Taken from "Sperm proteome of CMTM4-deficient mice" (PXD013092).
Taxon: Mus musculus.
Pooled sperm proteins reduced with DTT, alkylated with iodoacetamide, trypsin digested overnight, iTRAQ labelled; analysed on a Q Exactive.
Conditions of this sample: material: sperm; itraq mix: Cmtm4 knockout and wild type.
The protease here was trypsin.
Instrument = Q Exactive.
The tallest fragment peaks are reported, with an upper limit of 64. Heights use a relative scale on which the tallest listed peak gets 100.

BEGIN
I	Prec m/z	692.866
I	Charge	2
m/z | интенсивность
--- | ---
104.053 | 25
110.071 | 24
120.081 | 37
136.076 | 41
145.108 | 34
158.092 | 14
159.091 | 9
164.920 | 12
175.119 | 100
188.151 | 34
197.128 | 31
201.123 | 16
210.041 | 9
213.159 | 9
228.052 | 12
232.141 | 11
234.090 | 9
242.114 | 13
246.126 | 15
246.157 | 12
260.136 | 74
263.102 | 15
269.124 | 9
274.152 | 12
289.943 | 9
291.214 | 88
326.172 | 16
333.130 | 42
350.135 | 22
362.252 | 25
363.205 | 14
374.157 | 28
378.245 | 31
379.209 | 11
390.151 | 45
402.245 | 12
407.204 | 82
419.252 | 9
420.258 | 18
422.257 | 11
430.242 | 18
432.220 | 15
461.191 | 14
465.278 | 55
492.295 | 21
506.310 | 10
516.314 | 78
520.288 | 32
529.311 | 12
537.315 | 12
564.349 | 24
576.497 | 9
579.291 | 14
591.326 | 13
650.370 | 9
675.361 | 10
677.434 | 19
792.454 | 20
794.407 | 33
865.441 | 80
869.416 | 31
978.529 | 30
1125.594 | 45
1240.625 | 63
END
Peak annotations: y1 at 175.119, y4 at 516.314, y6 at 794.407, y7 at 865.441, y8 at 978.529, y9 at 1125.594, b1 at 260.136, b2 at 407.204, b3 at 520.288, b4 at 591.326, b6 at 869.416, y1-NH3 at 158.092, a1 at 232.141, a2 at 379.209, a3 at 492.295, internal-VL at 213.159, internal-AYD at 350.135, imm. F at 120.081, imm. Y at 136.076, tag ion at 145.108
ID: (+144.10)-DFIAYDVLER, very high
Modifications: an iTRAQ 4-plex tag on the N-terminus | Formula: C61[13C]3H97N14[15N]O19 | Monoisotopic mass: 1383.7156 Da | Matched intensity: 47% | Protein: Glutathione S-transferase Mu 7 (Gstm7, Q80W21) | Residues: 157-166 | Organism: Mus musculus | Observed mass: 1383.717 Da | Cleavage: one end was not made by the enzyme